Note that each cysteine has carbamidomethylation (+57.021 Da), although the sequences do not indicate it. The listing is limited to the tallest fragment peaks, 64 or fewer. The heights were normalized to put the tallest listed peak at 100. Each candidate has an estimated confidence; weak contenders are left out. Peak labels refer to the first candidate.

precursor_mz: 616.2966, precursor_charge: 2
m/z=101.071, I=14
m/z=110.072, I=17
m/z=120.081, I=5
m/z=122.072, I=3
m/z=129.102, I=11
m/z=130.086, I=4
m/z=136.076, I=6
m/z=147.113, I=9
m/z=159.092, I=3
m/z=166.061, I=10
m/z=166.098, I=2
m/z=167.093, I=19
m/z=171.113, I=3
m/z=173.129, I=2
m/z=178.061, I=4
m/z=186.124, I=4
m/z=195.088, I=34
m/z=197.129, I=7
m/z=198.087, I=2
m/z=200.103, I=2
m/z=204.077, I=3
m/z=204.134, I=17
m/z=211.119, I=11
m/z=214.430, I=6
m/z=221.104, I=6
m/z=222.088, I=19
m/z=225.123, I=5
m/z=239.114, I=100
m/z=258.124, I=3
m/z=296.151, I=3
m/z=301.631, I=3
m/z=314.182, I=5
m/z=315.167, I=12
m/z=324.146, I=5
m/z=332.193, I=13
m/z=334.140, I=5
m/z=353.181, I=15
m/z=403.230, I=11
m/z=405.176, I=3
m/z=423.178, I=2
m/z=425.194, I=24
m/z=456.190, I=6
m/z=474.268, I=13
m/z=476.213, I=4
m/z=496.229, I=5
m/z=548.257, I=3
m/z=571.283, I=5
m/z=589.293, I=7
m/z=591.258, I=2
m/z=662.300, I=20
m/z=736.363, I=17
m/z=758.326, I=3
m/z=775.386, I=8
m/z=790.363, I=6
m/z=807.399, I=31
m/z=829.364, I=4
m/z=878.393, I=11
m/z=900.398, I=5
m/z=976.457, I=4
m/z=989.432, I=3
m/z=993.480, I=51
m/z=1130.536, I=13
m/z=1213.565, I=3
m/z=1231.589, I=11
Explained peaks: 147.113 = y1 +K; 204.134 = y2 +G; 332.193 = y3 +Q; 403.230 = y4 +A; 474.268 = y5 +A; 589.293 = y6 +D; 736.363 = y7 +F; 807.399 = y8 +A; 993.480 = y9 +W; 1130.536 = y10 +H; 239.114 = b2 +TH; 425.194 = b3 +W; 496.229 = b4 +A; 758.326 = b6 +FD; 829.364 = b7 +A; 900.398 = b8 +A; 129.102 = y1-H2O; 130.086 = y1-NH3; 186.124 = y2-H2O; 314.182 = y3-H2O; 315.167 = y3-NH3; 571.283 = y6-H2O; 976.457 = y9-NH3; 221.104 = b2-H2O; 211.119 = a2; 1231.589 = precursor; 200.103 = internal AQ; 258.124 = internal WA; 296.151 = internal HW-CO; 324.146 = internal HW; 334.140 = internal AFD; 405.176 = internal AFDA; 101.071 = imm Q; 110.072 = imm H; 120.081 = imm F; 159.092 = imm W
Sequences that fit:
- THWAFDAAQGK (0.99)
Mods: none | Molecular formula: C56H78N16O16 | Calculated monoisotopic mass: 1230.5782 Da | Precursor mass error: +0.4 ppm | Cleavages seen: 10 of 10 | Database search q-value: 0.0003 | Precursor neutral mass: 1230.579 Da | Residues the ladder does not order: none

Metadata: organism=Xenopus laevis. Recorded for this sample: material: calvaria bone (frontoparietal); time: stage NF60 (metamorphic tadpole). For digestion, trypsin was used. Run on Q Exactive HF-X. Where isotope peaks gave a fragment's charge, it was converted to its singly charged m/z.